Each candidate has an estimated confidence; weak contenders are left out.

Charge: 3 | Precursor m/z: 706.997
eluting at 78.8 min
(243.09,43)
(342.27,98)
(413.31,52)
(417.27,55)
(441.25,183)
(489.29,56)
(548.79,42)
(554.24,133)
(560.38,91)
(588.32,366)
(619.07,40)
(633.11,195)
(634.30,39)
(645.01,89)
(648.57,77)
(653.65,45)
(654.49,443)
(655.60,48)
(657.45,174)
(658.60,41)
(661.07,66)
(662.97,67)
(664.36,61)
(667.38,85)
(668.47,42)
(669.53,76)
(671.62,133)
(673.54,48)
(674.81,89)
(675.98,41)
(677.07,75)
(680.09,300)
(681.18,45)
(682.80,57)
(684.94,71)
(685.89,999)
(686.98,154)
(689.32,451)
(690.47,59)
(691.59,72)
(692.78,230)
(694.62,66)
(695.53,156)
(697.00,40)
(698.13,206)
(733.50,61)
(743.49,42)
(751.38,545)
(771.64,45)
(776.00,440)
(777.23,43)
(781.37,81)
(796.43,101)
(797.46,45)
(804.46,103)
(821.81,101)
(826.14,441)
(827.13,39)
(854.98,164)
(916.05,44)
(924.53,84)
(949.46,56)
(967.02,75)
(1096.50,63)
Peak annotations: nothing assigned
Assignment: no peptide assigned
Neutral mass: 2117.969 Da

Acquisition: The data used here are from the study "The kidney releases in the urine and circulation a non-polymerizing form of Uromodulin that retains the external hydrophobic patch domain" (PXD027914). The analysed material came from Homo sapiens. Sample conditions: method: Orbitrap Fusion Lumos, trypsin digest, CID. The proteins underwent trypsin digestion. Fragmentation was carried out by CID. Fragment masses are of low resolution, good to about 0.5 m/z.